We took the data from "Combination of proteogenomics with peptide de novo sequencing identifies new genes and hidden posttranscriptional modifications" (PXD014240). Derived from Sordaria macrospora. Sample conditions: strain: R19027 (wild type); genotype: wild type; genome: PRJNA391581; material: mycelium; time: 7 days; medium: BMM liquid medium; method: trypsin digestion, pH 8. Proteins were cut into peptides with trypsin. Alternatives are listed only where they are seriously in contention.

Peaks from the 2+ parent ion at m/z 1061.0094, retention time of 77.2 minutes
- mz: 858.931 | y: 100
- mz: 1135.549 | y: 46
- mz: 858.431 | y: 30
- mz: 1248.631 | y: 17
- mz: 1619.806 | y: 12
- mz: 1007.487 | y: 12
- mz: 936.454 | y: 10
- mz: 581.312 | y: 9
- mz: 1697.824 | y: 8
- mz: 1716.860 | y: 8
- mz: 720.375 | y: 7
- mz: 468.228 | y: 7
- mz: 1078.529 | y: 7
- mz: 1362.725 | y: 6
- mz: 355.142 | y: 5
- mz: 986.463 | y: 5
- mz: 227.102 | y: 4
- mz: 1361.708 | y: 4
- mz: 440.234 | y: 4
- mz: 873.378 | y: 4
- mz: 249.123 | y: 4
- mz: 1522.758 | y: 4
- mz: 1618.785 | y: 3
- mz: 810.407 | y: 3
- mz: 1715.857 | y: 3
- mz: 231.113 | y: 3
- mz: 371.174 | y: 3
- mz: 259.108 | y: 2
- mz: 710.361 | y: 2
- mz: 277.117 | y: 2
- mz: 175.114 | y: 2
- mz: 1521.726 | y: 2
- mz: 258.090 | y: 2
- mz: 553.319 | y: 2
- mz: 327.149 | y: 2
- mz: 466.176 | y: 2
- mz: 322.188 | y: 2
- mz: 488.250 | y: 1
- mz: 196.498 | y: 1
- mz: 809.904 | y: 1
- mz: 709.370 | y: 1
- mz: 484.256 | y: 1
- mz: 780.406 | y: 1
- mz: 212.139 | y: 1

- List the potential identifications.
  EFEPPC[Carbamidomethyl]LIGAASEGGANVFR
Reliability: secure, 99%

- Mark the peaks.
  322.188 is y2, 720.375 is y7, 936.454 is y9, 1007.487 is y10, 1078.529 is y11, 1135.549 is y12, 1248.631 is y13, 1361.708 is y14, 1521.726 is y15, 1618.785 is y16, 809.904 is y16²⁺, 1715.857 is y17, 858.431 is y17²⁺, 277.117 is b2, 873.378 is b7, 986.463 is b8, 1697.824 is y17-H2O, 259.108 is b2-H2O, 249.123 is a2, 227.102 is internal-EP, 258.090 is internal-PC[Carbamidomethyl], 355.142 is internal-PPC[Carbamidomethyl], 371.174 is internal-PC[Carbamidomethyl]L, 468.228 is internal-PPC[Carbamidomethyl]L, 484.256 is internal-PC[Carbamidomethyl]LI, 581.312 is internal-PPC[Carbamidomethyl]LI

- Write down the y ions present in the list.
  y2, y7, y9, y10, y11, y12, y13, y14, y15, y16 and y17.

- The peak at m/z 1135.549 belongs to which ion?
  At m/z 1135.549 the ion is y12, which denotes the last 12 residues (GAASEGGANVFR), charge 1+.

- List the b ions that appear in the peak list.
  b2, b7 and b8.

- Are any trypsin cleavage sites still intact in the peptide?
  Count: 0.